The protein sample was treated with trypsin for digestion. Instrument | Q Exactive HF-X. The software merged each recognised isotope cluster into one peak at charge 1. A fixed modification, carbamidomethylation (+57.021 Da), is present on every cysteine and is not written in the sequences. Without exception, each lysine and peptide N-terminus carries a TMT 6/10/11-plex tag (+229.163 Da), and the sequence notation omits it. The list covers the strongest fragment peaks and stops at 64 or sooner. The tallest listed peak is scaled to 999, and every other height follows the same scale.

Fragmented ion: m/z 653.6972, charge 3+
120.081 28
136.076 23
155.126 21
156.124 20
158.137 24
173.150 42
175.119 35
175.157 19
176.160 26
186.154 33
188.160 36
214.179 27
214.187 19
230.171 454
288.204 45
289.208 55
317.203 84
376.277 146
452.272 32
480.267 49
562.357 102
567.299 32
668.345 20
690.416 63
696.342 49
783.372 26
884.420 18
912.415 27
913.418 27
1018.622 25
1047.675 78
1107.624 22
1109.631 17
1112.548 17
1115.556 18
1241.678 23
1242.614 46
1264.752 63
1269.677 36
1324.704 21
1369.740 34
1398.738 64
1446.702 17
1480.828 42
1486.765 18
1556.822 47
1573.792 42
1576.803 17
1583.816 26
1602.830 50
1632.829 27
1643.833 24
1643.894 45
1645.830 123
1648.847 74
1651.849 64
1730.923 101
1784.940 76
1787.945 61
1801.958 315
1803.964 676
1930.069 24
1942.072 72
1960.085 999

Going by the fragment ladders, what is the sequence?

The precursor at m/z 653.6972 with charge 3+ has a neutral mass of 1958.070 Da.

y series, read from the C-terminus, beginning at water plus a proton (19.018):
y1 376.277: +357.259 = K(+229.16)
y2 562.357: +186.080 = W
y3 690.416: +128.059 = Q
y4 1047.675: +357.259 = K(+229.16)
Mass difference, last y ion to MH+: 911.40 = a stretch of undetermined residues

b series (read from the N-terminus; start 1.007, a proton):
b1 317.203: +316.196 = S with the terminal +229.16
b2 480.267: +163.064 = Y
b3 567.299: +87.032 = S
b4 696.342: +129.043 = E
b5 783.372: +87.030 = S
b6 912.415: +129.043 = E
b7 1269.677: +357.262 = K(+229.16)
b9 1583.816: +314.139 = a gap consistent with Q + W
Taking water and the last b ion from MH+ leaves 357.25 = K(+229.16)

Match = SYSESEKQWK, mass (calc.) = 1958.072 Da.

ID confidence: 99%
Identified fragments: {"tag ion": 230.171, "y1": 376.277, "y2": 562.357, "b1": 317.203, "y4": 1047.675, "y3": 690.416, "a1": 289.208, "b4": 696.342, "b2": 480.267, "b7": 1269.677, "b3": 567.299, "a2": 452.272, "b6 isotope": 913.418, "b6": 912.415, "b5": 783.372, "b9": 1583.816, "imm Y": 136.076, "a7": 1241.678, "a4": 668.345, "a6": 884.420}